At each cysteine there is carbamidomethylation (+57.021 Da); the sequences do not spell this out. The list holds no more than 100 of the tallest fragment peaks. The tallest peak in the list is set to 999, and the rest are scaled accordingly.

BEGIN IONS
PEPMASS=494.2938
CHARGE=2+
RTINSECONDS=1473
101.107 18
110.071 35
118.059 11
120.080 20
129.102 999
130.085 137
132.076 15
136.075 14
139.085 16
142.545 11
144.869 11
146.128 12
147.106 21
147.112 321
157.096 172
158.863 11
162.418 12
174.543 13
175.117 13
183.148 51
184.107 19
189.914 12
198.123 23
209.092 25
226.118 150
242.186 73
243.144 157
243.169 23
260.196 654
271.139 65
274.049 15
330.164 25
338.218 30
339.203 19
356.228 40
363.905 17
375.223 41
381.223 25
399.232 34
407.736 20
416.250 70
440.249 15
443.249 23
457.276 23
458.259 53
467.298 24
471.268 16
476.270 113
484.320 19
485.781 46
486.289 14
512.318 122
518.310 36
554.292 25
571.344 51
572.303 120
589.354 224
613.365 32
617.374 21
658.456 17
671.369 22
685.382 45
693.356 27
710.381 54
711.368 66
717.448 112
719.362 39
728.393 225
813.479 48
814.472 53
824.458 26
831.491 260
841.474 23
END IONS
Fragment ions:
ion	m/z
y1	147.112
y2	260.196
y3	375.223
y4	476.270
y5	589.354
y6	717.448
y7	831.491
y7^2+	416.250
b2	157.096
b3	271.139
b4	399.232
b5	512.318
b6	613.365
b7	728.393
b8	841.474
y1-NH3	130.085
y2-H2O	242.186
y2-NH3	243.169
y4-H2O	458.259
y5-H2O	571.344
y7-H2O	813.479
y7-NH3	814.472
y7-NH3^2+	407.736
b2-H2O	139.085
b4-H2O	381.223
b7-H2O	710.381
b7-NH3	711.368
a2	129.102
a3	243.144
a5	484.320
precursor-NH3^2+	485.781
internal LTD	330.164
internal NKL	356.228
internal LTDL	443.249
internal NKLT	457.276
Imm-K	101.107
Sequences that fit:
1. GVNKLTDLK 0.99
PTMs: none | Formula: C43H78N12O14 | Monoisotopic mass: 986.5760 Da | Error: -3.0 ppm | Taxon: Flavobacterium johnsoniae | Neutral mass: 986.573 Da | Order taken from the database: G1-V2

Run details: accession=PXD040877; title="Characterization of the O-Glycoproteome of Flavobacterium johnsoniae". Biological source: Flavobacterium johnsoniae UW101. Recorded for this sample: strain: UW101; extract: SDS-PAGE gel bands, trypsin digest. Cleaved with trypsin. Mass spectrometer used: Orbitrap Fusion Lumos.